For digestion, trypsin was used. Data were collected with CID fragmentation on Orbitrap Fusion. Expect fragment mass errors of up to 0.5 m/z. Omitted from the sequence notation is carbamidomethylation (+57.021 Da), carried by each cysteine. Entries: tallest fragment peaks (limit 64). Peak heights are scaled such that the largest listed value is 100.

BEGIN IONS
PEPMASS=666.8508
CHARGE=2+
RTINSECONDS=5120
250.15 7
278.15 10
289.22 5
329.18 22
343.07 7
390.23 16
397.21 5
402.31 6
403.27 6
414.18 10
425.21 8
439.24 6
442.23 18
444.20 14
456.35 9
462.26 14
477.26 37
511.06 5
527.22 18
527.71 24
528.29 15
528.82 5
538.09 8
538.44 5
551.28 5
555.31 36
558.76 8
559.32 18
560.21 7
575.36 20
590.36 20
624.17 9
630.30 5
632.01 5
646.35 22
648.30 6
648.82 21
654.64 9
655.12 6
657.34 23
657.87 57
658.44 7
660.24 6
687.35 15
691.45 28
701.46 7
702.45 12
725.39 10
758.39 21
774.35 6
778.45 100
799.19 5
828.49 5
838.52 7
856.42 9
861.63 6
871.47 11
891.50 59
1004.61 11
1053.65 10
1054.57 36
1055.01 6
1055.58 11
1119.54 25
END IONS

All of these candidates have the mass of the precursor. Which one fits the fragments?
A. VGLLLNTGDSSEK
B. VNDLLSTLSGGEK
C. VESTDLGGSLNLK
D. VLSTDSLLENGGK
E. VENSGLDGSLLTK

B

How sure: confident, 99%
Peaks accounted for: b3 = 329.18 | y4 = 390.23 | a4 = 414.18 | b4-NH3 = 425.21 | b4 = 442.23 | y5 = 477.26 | b5-NH3 = 538.44 | b5 = 555.31 | y6 = 590.36 | prec-H2O²⁺ = 657.87 | y7 = 691.45 | b7-H2O = 725.39 | y8 = 778.45 | a8 = 828.49 | b8-H2O = 838.52 | b8 = 856.42 | y9 = 891.50 | y10 = 1004.61 | y11 = 1119.54